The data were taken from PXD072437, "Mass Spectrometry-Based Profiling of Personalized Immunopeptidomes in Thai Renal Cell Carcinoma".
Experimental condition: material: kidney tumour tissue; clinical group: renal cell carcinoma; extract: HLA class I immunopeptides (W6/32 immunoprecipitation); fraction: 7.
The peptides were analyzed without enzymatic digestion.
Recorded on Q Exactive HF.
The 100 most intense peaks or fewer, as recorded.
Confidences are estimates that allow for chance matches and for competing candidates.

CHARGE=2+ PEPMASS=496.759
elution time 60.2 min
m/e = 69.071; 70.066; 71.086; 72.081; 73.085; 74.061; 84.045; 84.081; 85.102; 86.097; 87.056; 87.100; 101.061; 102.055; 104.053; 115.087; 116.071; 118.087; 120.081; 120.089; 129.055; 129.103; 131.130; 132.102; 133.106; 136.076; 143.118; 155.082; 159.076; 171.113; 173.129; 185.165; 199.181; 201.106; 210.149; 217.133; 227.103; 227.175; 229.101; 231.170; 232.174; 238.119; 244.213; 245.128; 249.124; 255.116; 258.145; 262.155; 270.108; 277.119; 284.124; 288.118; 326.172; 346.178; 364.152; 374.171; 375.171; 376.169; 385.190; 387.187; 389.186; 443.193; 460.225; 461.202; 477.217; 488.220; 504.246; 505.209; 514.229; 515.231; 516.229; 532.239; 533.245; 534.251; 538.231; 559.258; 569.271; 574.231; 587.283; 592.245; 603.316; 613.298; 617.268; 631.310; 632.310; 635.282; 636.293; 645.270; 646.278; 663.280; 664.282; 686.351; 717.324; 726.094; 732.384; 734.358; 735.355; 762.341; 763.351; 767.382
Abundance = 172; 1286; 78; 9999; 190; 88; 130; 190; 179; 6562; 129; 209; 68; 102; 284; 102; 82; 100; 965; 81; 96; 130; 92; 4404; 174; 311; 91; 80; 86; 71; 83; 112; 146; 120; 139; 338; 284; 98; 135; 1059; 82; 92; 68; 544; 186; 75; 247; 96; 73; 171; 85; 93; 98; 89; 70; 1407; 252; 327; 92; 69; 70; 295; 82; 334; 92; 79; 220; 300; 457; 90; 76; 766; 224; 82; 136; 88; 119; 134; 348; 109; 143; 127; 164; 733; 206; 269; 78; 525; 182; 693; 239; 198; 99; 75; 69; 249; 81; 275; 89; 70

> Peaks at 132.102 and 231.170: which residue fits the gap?
The residue mass of valine (V) is 99.068, which matches the gap of 99.068.

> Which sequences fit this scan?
{"MPFESAVVI": "confident"}

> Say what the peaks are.
70.066: immonium P
72.081: immonium V
73.085: immonium V isotope
84.045: immonium E-H2O
86.097: immonium L/I
87.100: immonium L/I isotope
102.055: immonium E
104.053: immonium M
120.081: immonium F
132.102: y1
133.106: y1 isotope
143.118: int AV-CO
159.076: int SA
171.113: int AV
201.106: a2
217.133: int PF-CO
229.101: b2
231.170: y2
232.174: y2 isotope
245.128: int PF
249.124: int FE-CO
258.145: int SAV
270.108: int ESA-H2O
277.119: int FE
288.118: int ESA
364.152: int FES
374.171: int PFE
375.171: int PFE isotope
376.169: b3
387.187: int ESAV
461.202: int PFES
477.217: a4
505.209: b4
532.239: int PFESA
533.245: int PFESA isotope
534.251: int PFESA 2nd isotope
574.231: b5-H2O
592.245: b5
631.310: int PFESAV
632.310: int PFESAV isotope
635.282: a6
645.270: b6-H2O
646.278: b6-H2O isotope
663.280: b6
664.282: b6 isotope

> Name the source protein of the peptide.
TBC1 domain family member 9B (TBC1D9B, Q66K14), residues 679 to 687.

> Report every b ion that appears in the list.
b2, b3, b4, b5 and b6.

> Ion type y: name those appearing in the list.
y1 and y2.